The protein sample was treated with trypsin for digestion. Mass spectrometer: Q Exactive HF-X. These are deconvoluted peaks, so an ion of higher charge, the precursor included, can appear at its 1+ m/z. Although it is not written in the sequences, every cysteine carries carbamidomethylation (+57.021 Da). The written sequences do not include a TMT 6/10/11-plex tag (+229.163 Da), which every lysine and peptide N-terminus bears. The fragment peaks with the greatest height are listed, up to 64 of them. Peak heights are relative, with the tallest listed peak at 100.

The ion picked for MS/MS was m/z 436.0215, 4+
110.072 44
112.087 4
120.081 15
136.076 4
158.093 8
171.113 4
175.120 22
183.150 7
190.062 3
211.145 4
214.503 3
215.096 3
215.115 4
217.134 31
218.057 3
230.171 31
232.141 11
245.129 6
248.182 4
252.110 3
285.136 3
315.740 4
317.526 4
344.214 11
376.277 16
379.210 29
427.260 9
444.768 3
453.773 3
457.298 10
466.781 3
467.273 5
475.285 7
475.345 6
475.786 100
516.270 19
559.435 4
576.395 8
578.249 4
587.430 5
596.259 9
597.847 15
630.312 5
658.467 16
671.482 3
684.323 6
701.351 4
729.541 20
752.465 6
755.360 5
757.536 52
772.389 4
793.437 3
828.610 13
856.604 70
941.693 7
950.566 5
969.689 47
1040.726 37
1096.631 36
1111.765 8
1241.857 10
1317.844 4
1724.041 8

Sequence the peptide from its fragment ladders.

With m/z 436.0215 and charge 4+, the precursor has a neutral mass of 1740.057 Da.

y ladder (C-terminus first), start = water + proton (19.018):
y1 175.120: +156.102 = R
y2 232.141: +57.021 = G
y3 379.210: +147.069 = F
y4 516.270: +137.060 = H
y5 630.312: +114.042 = N
y6 701.351: +71.039 = A
y7 772.389: +71.038 = A
Last y -> MH+ (whole peptide): 968.68 = a stretch that the mass alone does not identify

b ladder from the N-terminus, baseline proton = 1.007:
b1 587.430: +586.423 = K(+229.16) with the terminal +229.16
b2 658.467: +71.037 = A
b3 757.536: +99.069 = V
b4 856.604: +99.068 = V
b5 969.689: +113.085 = L/I
b6 1040.726: +71.037 = A
b7 1111.765: +71.039 = A

The match is KAVVLAANHFGR (calculated mass 1740.056 Da). Note that the steps do not separate L from I.

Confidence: confident
Annotation: 175.120 [y1], 232.141 [y2], 379.210 [y3], 516.270 [y4], 630.312 [y5], 701.351 [y6], 772.389 [y7], 587.430 [b1], 658.467 [b2], 757.536 [b3], 856.604 [b4], 969.689 [b5], 1040.726 [b6], 1111.765 [b7], 158.093 [y1-17], 215.115 [y2-17], 684.323 [y6-17], 755.360 [y7-17], 559.435 [a1], 729.541 [a3], 828.610 [a4], 941.693 [a5], 171.113 [int(AV)], 252.110 [int(NH)], 285.136 [int(HF)], 110.072 [H immonium], 112.087 [R-17 immonium], 120.081 [F immonium], 230.171 [tag ion]